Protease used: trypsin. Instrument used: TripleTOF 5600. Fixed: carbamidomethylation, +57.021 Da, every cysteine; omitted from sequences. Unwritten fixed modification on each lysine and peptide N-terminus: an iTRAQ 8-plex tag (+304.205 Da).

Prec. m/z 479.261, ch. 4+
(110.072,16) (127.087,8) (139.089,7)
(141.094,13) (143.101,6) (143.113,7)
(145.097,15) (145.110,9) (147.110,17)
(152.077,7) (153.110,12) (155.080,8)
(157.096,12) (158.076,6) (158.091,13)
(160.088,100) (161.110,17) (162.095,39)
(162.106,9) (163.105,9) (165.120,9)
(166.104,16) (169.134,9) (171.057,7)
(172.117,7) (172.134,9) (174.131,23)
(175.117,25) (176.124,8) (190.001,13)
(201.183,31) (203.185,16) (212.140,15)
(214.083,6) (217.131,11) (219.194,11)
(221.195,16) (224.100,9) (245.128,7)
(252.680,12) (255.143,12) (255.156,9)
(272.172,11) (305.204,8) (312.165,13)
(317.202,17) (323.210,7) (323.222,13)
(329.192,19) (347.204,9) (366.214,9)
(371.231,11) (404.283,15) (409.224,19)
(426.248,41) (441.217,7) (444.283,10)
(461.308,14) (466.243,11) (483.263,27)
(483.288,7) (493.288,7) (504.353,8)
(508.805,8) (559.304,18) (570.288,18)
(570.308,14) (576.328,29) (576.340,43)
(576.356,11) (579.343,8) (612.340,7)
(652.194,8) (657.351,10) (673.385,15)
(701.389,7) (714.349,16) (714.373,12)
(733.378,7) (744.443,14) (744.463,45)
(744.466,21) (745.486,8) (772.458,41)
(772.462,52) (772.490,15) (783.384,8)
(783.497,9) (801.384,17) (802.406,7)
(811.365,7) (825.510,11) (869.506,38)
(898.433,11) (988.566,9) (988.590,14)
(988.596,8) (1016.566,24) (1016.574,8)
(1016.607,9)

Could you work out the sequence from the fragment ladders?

The 4+ precursor ion, m/z 479.261, has neutral mass 1913.015 Da.

Stepping through the y ions from the C-terminus, beginning from water plus a proton (19.018):
y1 175.117: +156.099 = R
y2 272.172: +97.055 = P
y3 329.192: +57.020 = G
y4 426.248: +97.056 = P
y5 483.263: +57.015 = G
y6 570.308: +87.045 = S
y8 714.349: +144.041 = tentatively G + S, order unknown
y9 801.384: +87.035 = S
y10 898.433: +97.049 = P
From: last y ion; to: whole peptide (MH+); difference: 1015.59 = a stretch of undetermined residues

In the b series, reading runs from the N-terminus and begins at a proton (1.007):
b1 461.308: +460.301 = R with the terminal +304.21
b2 576.340: +115.032 = D
b3 673.385: +97.045 = P
b4 772.462: +99.077 = V
b5 869.506: +97.044 = P
b6 1016.574: +147.068 = F

These steps get as far as RDPVPFPS(144.041 Da)SGPGPR, leaving the gaps open.

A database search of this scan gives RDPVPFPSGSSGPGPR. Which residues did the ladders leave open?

144.041 Da is GS, whose residues add up to 144.053.
Peptide mass: 1913.006 Da (calculated).

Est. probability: 0.99
Peak labels:
| m/z | ion |
|---|---|
| 158.091 | y1-NH3 |
| 175.117 | y1 |
| 255.143 | y2-NH3 |
| 272.172 | y2 |
| 312.165 | y3-NH3 |
| 329.192 | y3 |
| 409.224 | y4-NH3 |
| 426.248 | y4 |
| 441.217 | y10-NH3^2+ |
| 461.308 | b1 |
| 466.243 | y5-NH3 |
| 483.263 | y5 |
| 508.805 | b6^2+ |
| 559.304 | b2-NH3 |
| 570.308 | y6 |
| 576.340 | b2 |
| 673.385 | b3 |
| 714.349 | y8 |
| 744.463 | a4 |
| 772.462 | b4 |
| 783.384 | y9-H2O |
| 801.384 | y9 |
| 869.506 | b5 |
| 898.433 | y10 |
| 988.590 | a6 |
| 1016.574 | b6 |